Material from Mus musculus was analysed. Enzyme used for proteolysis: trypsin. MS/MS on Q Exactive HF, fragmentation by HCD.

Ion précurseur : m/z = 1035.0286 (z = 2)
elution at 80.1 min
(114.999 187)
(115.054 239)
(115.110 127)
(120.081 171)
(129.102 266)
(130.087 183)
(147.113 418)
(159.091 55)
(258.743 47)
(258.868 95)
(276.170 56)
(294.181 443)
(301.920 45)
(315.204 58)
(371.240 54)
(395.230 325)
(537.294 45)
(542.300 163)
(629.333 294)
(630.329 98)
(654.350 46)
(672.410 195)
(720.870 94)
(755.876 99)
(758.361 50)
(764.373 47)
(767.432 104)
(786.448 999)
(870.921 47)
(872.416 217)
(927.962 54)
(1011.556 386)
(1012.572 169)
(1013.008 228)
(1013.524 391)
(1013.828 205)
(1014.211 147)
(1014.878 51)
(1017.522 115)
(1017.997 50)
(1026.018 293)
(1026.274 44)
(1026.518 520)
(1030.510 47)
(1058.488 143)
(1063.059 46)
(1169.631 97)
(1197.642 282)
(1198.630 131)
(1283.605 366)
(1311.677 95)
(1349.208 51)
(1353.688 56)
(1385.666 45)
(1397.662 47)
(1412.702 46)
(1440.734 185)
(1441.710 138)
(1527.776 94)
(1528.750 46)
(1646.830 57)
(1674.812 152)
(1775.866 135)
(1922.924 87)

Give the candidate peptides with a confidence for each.
TIRSTLNPQWNESFTFK (confident)

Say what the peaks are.
- immonium F, 120.081
- y1-H2O, 129.102
- y1-NH3, 130.087
- y1, 147.113
- immonium W, 159.091
- y2-H2O, 276.170
- y2, 294.181
- b3, 371.240
- y3, 395.230
- y4, 542.300
- y5, 629.333
- b6, 672.410
- b12++, 720.870
- y12++, 755.876
- y6, 758.361
- b13++, 764.373
- b7, 786.448
- y7, 872.416
- y15++, 927.962
- b9, 1011.556
- precursor-H2O++, 1026.018
- precursor-NH3++, 1026.518
- y8, 1058.488
- b10, 1197.642
- y10, 1283.605
- b11, 1311.677
- y11, 1397.662
- b12, 1440.734
- b13, 1527.776
- a14, 1646.830
- b14, 1674.812
- b15, 1775.866
- b16, 1922.924

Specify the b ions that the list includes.
b3, b6, b7, b9, b10, b11, b12, b13, b14, b15 and b16.